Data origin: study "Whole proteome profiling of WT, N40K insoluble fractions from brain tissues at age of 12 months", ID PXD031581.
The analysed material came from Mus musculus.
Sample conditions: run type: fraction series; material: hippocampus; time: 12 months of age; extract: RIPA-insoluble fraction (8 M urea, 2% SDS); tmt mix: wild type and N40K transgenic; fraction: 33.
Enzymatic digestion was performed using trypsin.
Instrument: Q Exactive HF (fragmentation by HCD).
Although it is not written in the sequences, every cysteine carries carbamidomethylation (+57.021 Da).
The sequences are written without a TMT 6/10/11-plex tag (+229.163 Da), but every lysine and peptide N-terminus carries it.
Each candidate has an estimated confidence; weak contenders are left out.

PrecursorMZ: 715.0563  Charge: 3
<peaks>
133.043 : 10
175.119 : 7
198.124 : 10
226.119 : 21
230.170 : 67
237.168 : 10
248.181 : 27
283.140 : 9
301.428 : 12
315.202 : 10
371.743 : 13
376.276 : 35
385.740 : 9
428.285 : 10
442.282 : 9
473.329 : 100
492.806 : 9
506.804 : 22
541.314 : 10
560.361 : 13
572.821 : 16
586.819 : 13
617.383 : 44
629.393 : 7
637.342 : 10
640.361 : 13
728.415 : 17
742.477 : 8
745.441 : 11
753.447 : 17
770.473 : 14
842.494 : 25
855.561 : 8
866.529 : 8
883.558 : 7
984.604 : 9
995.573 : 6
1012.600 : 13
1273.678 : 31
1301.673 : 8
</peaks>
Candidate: DRGVLIECEPQGSPK (confident)
Modified residues: only the fixed ones
Calculated mass: 2142.1509 Da
Precursor mass error: -1.8 ppm
Backbone bonds with an ion: 10 of 14
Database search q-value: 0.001
Fragment annotation: y1 at 376.276; y2 at 473.329; y2(2+) at 237.168; y3 at 560.361; y4 at 617.383; y5 at 745.441; y6 at 842.494; b5 at 770.473; b5(2+) at 385.740; b6 at 883.558; b6(2+) at 442.282; b7 at 1012.600; b7(2+) at 506.804; b8(2+) at 586.819; b9 at 1301.673; y5-NH3 at 728.415; b4-NH3 at 640.361; b5-NH3 at 753.447; b6-NH3 at 866.529; b7-NH3 at 995.573; a5 at 742.477; a6 at 855.561; a7 at 984.604; a9 at 1273.678; internal-PQ-CO at 198.124; internal-PQ at 226.119; internal-PQG at 283.140; Imm-C(cam) at 133.043; tag ion at 230.170